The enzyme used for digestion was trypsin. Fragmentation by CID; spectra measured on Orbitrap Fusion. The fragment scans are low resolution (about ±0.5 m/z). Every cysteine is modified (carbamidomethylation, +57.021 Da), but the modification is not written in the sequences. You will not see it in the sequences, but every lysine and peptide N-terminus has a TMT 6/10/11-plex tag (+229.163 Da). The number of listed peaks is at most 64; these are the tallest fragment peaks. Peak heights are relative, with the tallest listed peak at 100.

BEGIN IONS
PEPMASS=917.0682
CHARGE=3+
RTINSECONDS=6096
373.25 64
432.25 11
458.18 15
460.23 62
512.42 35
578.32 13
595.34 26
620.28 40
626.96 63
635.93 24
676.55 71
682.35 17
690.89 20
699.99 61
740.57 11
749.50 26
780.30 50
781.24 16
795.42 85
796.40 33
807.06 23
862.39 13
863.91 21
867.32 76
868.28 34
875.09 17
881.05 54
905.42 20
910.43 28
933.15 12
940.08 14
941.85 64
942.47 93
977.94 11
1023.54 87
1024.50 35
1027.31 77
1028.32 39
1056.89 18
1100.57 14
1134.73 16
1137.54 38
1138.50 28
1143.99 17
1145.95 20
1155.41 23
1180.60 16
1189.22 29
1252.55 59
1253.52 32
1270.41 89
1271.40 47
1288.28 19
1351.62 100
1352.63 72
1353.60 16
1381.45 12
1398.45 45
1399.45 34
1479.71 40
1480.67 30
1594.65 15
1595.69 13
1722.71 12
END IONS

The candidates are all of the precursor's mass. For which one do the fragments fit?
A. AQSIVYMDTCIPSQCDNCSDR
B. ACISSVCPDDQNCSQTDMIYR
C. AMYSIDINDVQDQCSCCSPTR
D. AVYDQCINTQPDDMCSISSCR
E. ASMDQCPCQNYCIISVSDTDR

C; AMYSIDINDVQDQCSCCSPTR. Tally of matched b and y ions: 6 for A, 0 for B, 28 for C, 0 for D and 0 for E.

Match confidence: secure
What each peak is:
1351.62 → b10
1270.41 → y10
1023.54 → b7
795.42 → b5
1027.31 → y8
867.32 → y7
1352.63 → b10 isotope
676.55 → b10++
941.85 → b14++
373.25 → y3
460.23 → y4
699.99 → y11++
1252.55 → b9
780.30 → y6
1271.40 → y10 isotope
1398.45 → y11
620.28 → y5
1479.71 → b11
1028.32 → y8 isotope
1137.54 → b8
1024.50 → b7 isotope
1399.45 → y11 isotope
868.28 → y7 isotope
796.40 → b5 isotope
1253.52 → b9 isotope
1480.67 → b11 isotope
1189.22 → b18++
1138.50 → b8 isotope
910.43 → b6
749.50 → y12++
595.34 → b3
635.93 → y10++
1155.41 → y9
807.06 → y13++
863.91 → y14++
1145.95 → b17++
690.89 → y11-H2O++
1288.28 → b20++
1056.89 → b16-H2O++ or b16-NH3++
682.35 → b4
781.24 → y6 isotope
1594.65 → b12
1595.69 → b12 isotope
862.39 → b13++
578.32 → y9++
1381.45 → y11-NH3
1722.71 → b13
933.15 → b14-H2O++
977.94 → y16++
740.57 → b11++
432.25 → b2